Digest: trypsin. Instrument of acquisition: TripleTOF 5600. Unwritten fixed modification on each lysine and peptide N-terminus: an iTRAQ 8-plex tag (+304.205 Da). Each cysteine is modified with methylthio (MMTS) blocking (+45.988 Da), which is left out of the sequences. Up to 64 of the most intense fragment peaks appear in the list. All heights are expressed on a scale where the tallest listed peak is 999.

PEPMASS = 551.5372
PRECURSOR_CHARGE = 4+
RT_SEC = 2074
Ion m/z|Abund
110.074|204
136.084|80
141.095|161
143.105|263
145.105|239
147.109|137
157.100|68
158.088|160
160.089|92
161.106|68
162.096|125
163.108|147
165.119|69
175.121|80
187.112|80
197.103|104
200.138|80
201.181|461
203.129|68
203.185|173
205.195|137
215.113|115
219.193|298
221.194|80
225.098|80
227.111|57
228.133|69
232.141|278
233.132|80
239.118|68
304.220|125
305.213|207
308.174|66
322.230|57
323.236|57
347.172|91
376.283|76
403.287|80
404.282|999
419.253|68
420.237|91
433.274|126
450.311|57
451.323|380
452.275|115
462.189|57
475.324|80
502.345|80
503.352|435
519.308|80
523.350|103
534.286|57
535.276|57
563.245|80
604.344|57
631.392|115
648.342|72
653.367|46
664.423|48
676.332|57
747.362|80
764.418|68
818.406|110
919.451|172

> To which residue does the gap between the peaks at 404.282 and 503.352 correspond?
Observed 99.070, residue mass 99.068, matched to valine (V).

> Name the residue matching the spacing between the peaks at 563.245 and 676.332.
gap=113.087; residue=leucine or isoleucine (L/I); residue mass=113.084

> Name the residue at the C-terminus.
Arginine, written R.

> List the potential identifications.
VVQVSAGDSHTAALTDDGR
ID confidence: firm, 99%

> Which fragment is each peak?
110.074 H immonium; 175.121 y1; 215.113 y2-NH3; 232.141 y2; 305.213 tag ion; 347.172 y3; 376.283 a1; 404.282 b1; 462.189 y4; 503.352 b2; 563.245 y5; 676.332 y6; 747.362 y7; 764.418 b13²⁺; 818.406 y8; 919.451 y9

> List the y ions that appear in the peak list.
y1, y2, y3, y4, y5, y6, y7, y8 and y9.

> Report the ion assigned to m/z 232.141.
m/z 232.141 represents y2, namely the last 2 residues (GR), charge 1+.

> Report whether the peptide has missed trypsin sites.
Missed cleavages: none.

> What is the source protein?
Regulator of chromosome condensation (RCC1, P18754), residues 121 to 139.